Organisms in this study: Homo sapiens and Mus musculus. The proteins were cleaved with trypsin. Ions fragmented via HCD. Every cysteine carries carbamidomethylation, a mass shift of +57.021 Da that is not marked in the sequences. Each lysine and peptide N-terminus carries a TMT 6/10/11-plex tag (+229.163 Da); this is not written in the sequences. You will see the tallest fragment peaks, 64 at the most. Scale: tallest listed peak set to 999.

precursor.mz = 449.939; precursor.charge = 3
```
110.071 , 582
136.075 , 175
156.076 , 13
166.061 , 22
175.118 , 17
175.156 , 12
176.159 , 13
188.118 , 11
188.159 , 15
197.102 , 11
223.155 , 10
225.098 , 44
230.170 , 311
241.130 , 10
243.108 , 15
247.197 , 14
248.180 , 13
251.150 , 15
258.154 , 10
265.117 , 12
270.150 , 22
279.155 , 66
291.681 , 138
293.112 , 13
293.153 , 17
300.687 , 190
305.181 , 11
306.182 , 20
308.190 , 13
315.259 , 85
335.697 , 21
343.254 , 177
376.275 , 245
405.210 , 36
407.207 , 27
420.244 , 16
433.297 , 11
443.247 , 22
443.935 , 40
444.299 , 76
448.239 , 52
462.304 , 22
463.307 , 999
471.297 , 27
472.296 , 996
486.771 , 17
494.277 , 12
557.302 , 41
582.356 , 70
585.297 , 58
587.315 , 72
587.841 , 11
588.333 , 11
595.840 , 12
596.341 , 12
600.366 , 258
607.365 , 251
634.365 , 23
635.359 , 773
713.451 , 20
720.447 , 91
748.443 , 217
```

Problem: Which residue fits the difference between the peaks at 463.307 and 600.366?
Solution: Gap: 137.059 | Match: histidine (H) | Residue mass: 137.059

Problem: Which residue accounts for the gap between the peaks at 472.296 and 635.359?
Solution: Observed 163.063, residue mass 163.063, matched to tyrosine (Y).

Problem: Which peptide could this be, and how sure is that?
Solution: IEYIHSK, 85% or IEYLHSK, 15%

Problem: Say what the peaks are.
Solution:
110.071,Imm-H
136.075,Imm-Y
197.102,int HS-CO
223.155,int IH-CO
225.098,int HS
230.170,intact tag
251.150,int IH
265.117,int EY-CO
291.681,y(3)-H2O 2+
293.112,int EY
300.687,y(3) 2+
315.259,a(1)
343.254,b(1)
376.275,y(1)
443.935,prec-H2O 3+
444.299,a(2)
463.307,y(2)
472.296,b(2)
486.771,b(6) 2+
494.277,y(6)-H2O 2+
582.356,y(3)-H2O
600.366,y(3)
607.365,a(3)
635.359,b(3)
713.451,y(4)
720.447,a(4)
748.443,b(4)

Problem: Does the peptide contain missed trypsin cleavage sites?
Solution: Zero missed sites.